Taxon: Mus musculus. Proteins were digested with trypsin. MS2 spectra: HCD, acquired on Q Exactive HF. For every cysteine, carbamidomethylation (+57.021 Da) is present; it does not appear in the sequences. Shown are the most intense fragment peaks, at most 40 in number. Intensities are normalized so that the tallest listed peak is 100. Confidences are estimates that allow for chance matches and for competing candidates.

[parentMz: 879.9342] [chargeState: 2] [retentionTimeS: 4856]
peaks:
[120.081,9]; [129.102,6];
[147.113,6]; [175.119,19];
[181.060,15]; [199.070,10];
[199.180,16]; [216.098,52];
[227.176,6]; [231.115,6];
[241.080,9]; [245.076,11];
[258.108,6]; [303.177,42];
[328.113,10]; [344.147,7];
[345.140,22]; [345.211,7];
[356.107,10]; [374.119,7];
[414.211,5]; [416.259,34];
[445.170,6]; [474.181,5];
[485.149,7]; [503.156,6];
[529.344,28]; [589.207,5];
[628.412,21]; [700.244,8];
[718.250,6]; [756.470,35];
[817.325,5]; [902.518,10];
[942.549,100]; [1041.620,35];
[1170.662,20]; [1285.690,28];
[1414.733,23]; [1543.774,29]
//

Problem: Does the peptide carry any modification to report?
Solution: No modification to report.

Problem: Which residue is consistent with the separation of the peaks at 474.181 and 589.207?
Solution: The distance between the peaks is 115.026, which fits the residue mass of aspartate (D), 115.027.

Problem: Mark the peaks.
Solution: {"175.119": "y1", "303.177": "y3", "416.259": "y4", "529.344": "y5", "628.412": "y6", "756.470": "y7", "942.549": "y8", "1041.620": "y9", "1170.662": "y10", "1285.690": "y11", "1414.733": "y12", "1543.774": "y13", "216.098": "b2", "345.140": "b3", "474.181": "b4", "589.207": "b5", "718.250": "b6", "817.325": "b7", "199.070": "b2-NH3", "328.113": "b3-NH3", "700.244": "b6-H2O", "199.180": "internal II-CO", "227.176": "internal II", "245.076": "internal ED", "258.108": "internal QE", "344.147": "internal DEV", "356.107": "internal EED-H2O", "374.119": "internal EED", "414.211": "internal VWQ"}

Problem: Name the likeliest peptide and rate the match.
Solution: SQEEDEVWQVIIGAR, 99%

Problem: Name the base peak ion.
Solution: The peak at m/z 942.549 belongs to y8, i.e. the last 8 residues (WQVIIGAR), charge 1+.